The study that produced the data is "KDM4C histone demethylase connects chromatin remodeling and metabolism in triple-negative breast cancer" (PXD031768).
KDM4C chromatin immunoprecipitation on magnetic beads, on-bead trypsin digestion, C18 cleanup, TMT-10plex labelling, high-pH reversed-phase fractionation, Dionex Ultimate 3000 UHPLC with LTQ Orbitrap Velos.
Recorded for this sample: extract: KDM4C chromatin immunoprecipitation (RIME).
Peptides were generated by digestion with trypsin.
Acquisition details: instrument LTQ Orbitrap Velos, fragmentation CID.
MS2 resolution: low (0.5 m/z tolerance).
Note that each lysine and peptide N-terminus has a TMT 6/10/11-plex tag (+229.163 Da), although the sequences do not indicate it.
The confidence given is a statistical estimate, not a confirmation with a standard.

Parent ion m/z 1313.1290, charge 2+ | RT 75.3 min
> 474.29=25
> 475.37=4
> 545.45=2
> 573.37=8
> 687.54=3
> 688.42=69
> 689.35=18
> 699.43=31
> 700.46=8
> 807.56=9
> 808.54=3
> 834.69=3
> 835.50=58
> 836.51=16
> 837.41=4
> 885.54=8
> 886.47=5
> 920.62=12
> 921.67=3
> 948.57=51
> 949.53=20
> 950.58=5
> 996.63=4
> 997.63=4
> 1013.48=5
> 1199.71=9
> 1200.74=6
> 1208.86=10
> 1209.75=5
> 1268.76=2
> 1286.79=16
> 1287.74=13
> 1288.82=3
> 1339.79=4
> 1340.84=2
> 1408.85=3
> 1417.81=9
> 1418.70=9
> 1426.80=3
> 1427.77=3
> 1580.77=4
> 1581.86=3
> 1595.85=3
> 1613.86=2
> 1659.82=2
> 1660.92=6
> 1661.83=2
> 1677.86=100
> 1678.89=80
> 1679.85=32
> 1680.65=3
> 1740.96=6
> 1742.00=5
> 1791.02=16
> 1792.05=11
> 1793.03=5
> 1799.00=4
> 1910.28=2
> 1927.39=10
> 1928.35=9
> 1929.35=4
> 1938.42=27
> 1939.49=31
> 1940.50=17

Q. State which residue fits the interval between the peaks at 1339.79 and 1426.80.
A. Taking the difference yields 87.01, in agreement with serine (S), residue mass 87.03.

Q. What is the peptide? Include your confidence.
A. EDVDFLPYMSWQGEPQEAVR, 0.99

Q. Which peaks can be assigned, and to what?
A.
mz,ion
474.29,b2+ or y4+
545.45,a3+
573.37,b3+
688.42,b4+
689.35,b4+ iso1
699.43,y6+
700.46,y6+ iso1
807.56,a5+
835.50,b5+
836.51,b5+ iso1
885.54,y8+
886.47,y8+ iso1
920.62,a6+
948.57,b6+
949.53,b6+ iso1
996.63,y9-NH3+
1013.48,y9+
1199.71,y10+
1200.74,y10+ iso1
1208.86,b8+
1209.75,b8+ iso1
1268.76,y11-H2O+
1286.79,y11+
1287.74,y11+ iso1
1339.79,b9+
1340.84,b9+ iso1
1408.85,b10-H2O+
1417.81,y12+
1418.70,y12+ iso1
1426.80,b10+
1427.77,b10+ iso1
1580.77,y13+
1581.86,y13+ iso1
1595.85,b11-NH3+
1659.82,y14-H2O+
1660.92,y14-NH3+
1661.83,y14-NH3+ iso1
1677.86,y14+
1678.89,y14+ iso1
1740.96,b12+
1742.00,b12+ iso1
1791.02,y15+
1792.05,y15+ iso1

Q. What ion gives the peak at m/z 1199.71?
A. Assignment for m/z 1199.71: y10+, i.e. the last 10 residues (WQGEPQEAVR), charge 1+.

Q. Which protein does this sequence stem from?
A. Protein mono-ADP-ribosyltransferase PARP4 (PARP4, Q9UKK3), residues 1201 to 1220.

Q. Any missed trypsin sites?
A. There are none.